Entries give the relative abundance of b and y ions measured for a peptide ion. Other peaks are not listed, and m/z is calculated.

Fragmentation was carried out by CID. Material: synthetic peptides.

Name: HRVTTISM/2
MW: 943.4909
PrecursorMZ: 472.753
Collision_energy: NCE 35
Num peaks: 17
150.058 10 y1
237.090 42 y2
294.167 8 b2
298.169 4 b5++
350.174 3 y3
354.711 30 b6++
393.236 6 b3
398.227 100 b7++
404.223 1 y7++
451.222 7 y4
494.283 6 b4
552.270 3 y5
595.331 9 b5
651.338 4 y6
708.415 66 b6
795.447 16 b7
807.439 2 y7

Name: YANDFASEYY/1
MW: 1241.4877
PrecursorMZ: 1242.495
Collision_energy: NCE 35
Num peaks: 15
345.145 1 y2
349.151 1 b3
464.178 6 b4
474.187 3 y3
561.219 1 y4
611.246 9 b5
632.256 2 y5
682.283 18 b6
769.315 7 b7
779.325 6 y6
894.352 1 y7
898.358 51 b8
1008.395 13 y8
1061.421 100 b9
1079.432 1 y9

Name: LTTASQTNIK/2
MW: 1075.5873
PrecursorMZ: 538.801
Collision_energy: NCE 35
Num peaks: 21
215.139 23 b2
260.197 5 y2
302.177 1 y5++
316.187 2 b3
345.693 1 y6++
374.240 8 y3
381.211 2 y7++
387.224 10 b4
431.735 39 y8++
474.256 20 b5
475.287 22 y4
482.259 19 y9++
602.314 6 b6
603.346 27 y5
690.378 69 y6
703.362 25 b7
761.415 31 y7
817.405 4 b8
862.463 100 y8
930.489 13 b9
963.511 7 y9

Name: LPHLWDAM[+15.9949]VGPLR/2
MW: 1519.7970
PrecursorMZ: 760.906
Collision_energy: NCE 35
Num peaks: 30
288.203 1 y2
344.694 1 y6++
348.203 2 b3
380.213 1 y7++
385.256 2 y3
417.219 1 b7++
442.277 3 y4
461.287 3 b4
530.766 1 y9++
540.271 1 b9++
541.346 2 y5
568.781 1 b10++
587.308 1 y10++
617.308 1 b11++
647.366 8 b5
655.837 100 y11++
673.850 1 b12++
688.381 1 y6
704.364 7 y12++
833.430 1 b7
874.445 6 y8
980.466 1 b8
1060.524 19 y9
1079.534 2 b9
1136.556 2 b10
1173.609 5 y10
1233.609 1 b11
1310.667 2 y11
1346.693 1 b12
1407.720 1 y12

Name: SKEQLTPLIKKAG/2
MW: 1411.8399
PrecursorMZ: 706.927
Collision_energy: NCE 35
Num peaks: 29
216.134 3 b2
275.171 11 y3
315.221 1 y6++
344.187 1 b6++
345.177 6 b3
363.747 1 y7++
392.714 1 b7++
403.266 19 y4
414.271 1 y8++
449.256 1 b8++
473.235 3 b4
516.350 6 y5
586.320 9 b5
599.364 8 y11++
629.434 3 y6
633.893 43 b11++
663.411 11 y12++
669.411 100 b12++
687.367 21 b6
726.487 35 y7
784.420 1 b7
827.535 26 y8
897.504 6 b8
940.619 12 y9
1010.588 36 b9
1068.678 9 y10
1138.683 27 b10
1197.720 10 y11
1266.778 1 b11

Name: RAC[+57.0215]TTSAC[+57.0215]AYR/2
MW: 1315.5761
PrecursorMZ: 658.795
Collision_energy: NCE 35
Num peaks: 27
228.146 4 b2
295.639 2 b5++
338.182 4 y2
339.155 2 b6++
364.163 1 y6++
374.674 5 b7++
388.176 9 b3
409.219 27 y3
454.689 7 b8++
465.211 2 y8++
489.224 11 b4
490.208 3 b9++
545.226 5 y9++
569.250 19 y4
580.745 3 y10++
590.271 14 b5
640.287 43 y5
677.304 17 b6
727.319 28 y6
748.341 53 b7
828.367 17 y7
908.371 51 b8
929.415 27 y8
979.408 94 b9
1089.445 46 y9
1142.472 100 b10
1160.482 79 y10

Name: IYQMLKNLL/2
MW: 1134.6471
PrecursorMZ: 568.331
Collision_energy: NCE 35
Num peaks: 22
244.166 1 y4++
245.186 7 y2
277.155 23 b2
300.708 1 y5++
359.229 6 y3
366.228 1 y6++
389.220 1 b6++
405.213 27 b3
430.257 17 y7++
446.241 37 b7++
487.324 39 y4
502.784 100 b8++
511.789 8 y8++
536.254 18 b4
600.408 29 y5
649.338 37 b5
731.448 44 y6
777.433 20 b6
859.507 52 y7
891.476 78 b7
1004.560 59 b8
1022.570 5 y8